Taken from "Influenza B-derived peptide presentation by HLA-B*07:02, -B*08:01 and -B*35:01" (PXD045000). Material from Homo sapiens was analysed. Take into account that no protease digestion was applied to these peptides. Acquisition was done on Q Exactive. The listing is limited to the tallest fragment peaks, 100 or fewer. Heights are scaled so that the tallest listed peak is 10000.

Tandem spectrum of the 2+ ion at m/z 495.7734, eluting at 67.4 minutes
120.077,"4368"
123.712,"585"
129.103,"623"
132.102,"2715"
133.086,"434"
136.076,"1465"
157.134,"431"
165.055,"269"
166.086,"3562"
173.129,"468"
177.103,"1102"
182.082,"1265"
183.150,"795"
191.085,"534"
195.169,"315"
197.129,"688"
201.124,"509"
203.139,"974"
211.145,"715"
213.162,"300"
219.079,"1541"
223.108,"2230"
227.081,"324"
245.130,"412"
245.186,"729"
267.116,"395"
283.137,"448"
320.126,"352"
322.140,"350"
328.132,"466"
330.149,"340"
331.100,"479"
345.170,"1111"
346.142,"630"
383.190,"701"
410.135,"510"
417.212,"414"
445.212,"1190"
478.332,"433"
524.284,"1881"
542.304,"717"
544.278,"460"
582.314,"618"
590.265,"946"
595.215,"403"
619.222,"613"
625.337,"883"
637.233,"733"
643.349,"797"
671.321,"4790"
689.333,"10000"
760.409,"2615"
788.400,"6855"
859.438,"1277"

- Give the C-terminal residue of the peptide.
  The residue is leucine or isoleucine (L/I).

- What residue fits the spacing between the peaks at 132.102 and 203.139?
  The gap comes to 71.037. The residue that fits is alanine (A), residue mass 71.037.

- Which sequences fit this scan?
  VPFPTM(+15.99)VAL (99%)

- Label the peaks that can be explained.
  689.333 b6
788.400 b7
671.321 b6-18
132.102 y1
760.409 a7
524.284 b5-18
859.438 b8
445.212 internal PTM(+15.99)V
203.139 y2
590.265 internal PFPTM(+15.99)
625.337 b6-64
197.129 b2
346.142 internal PTM(+15.99)
328.132 internal PTM(+15.99)-18
245.130 internal PF